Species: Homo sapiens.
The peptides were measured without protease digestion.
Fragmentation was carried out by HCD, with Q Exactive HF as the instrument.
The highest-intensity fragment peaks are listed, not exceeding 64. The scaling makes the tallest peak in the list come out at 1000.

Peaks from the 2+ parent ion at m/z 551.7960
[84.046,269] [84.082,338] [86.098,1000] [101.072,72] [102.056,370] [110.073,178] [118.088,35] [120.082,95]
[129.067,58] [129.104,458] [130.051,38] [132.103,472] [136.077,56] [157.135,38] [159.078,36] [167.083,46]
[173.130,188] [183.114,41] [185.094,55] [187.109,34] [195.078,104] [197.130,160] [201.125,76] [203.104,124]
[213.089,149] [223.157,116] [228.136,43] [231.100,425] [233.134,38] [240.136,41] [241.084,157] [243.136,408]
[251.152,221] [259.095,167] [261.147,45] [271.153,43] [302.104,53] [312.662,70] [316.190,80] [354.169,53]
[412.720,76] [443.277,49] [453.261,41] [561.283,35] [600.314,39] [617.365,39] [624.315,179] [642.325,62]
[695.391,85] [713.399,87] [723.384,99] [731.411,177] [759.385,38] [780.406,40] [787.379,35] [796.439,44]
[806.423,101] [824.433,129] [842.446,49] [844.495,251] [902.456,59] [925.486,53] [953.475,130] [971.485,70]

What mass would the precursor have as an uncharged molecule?
Take the m/z, subtract 1.00728, multiply what remains by 2, and you get 1101.577 Da.

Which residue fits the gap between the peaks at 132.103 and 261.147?
The gap equals 129.044 and corresponds to glutamate (E), which has a residue mass of 129.043.

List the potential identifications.
EELNRVTEL
Posterior probability: 99%

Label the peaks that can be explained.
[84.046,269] [imm(E-H2O)] [84.082,338] [?] [86.098,1000] [imm(L/I)] [101.072,72] [?] [102.056,370] [a1] [110.073,178] [?] [118.088,35] [?] [120.082,95] [?]
[129.067,58] [?] [129.104,458] [?] [130.051,38] [?] [132.103,472] [y1] [136.077,56] [?] [157.135,38] [?] [159.078,36] [?] [167.083,46] [?]
[173.130,188] [VT-CO internal] [183.114,41] [VT-H2O internal] [185.094,55] [?] [187.109,34] [?] [195.078,104] [?] [197.130,160] [?] [201.125,76] [VT internal] [203.104,124] [?]
[213.089,149] [?] [223.157,116] [?] [228.136,43] [LN internal] [231.100,425] [a2] [233.134,38] [?] [240.136,41] [?] [241.084,157] [b2-H2O] [243.136,408] [y2-H2O]
[251.152,221] [?] [259.095,167] [b2] [261.147,45] [y2] [271.153,43] [NR internal] [302.104,53] [?] [312.662,70] [b5-H2O^2+] [316.190,80] [?] [354.169,53] [b3-H2O]
[412.720,76] [b7-H2O^2+] [443.277,49] [?] [453.261,41] [?] [561.283,35] [?] [600.314,39] [?] [617.365,39] [y5] [624.315,179] [b5-H2O] [642.325,62] [b5]
[695.391,85] [?] [713.399,87] [y6-H2O] [723.384,99] [b6-H2O] [731.411,177] [y6] [759.385,38] [?] [780.406,40] [?] [787.379,35] [?] [796.439,44] [?]
[806.423,101] [?] [824.433,129] [b7-H2O] [842.446,49] [b7] [844.495,251] [y7] [902.456,59] [?] [925.486,53] [?] [953.475,130] [b8-H2O] [971.485,70] [b8]